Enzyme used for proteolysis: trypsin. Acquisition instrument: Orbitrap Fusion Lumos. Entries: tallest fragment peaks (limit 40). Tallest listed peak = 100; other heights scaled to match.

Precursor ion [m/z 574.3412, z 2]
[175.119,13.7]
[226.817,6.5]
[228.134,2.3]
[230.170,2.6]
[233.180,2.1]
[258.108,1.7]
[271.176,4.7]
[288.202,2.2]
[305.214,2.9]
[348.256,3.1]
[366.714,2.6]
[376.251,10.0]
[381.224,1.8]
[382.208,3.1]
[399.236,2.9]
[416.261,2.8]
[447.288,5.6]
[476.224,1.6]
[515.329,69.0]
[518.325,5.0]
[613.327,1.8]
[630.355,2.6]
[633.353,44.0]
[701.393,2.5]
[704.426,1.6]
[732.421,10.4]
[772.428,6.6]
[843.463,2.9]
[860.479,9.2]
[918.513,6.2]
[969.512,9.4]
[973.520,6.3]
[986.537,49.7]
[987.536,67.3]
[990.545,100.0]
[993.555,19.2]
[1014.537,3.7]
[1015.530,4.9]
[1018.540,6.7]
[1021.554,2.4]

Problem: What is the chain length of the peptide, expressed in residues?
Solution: Residues: 8.

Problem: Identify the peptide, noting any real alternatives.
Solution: (+304.21)-AAADVQLR (high)

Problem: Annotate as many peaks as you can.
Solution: 175.12: y1, 258.11: internal AAD, 271.18: y2-NH3, 288.20: y2, 305.21: whole tag, 348.26: a1, 376.25: b1, 399.24: y3-NH3, 416.26: y3, 447.29: b2, 515.33: y4, 518.33: b3, 613.33: y5-NH3, 630.36: y5, 633.35: b4, 701.39: y6, 704.43: a5, 732.42: b5, 772.43: y7, 860.48: b6

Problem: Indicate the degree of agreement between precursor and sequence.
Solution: By calculation the m/z is 574.3414, which means an error of -0.3 ppm.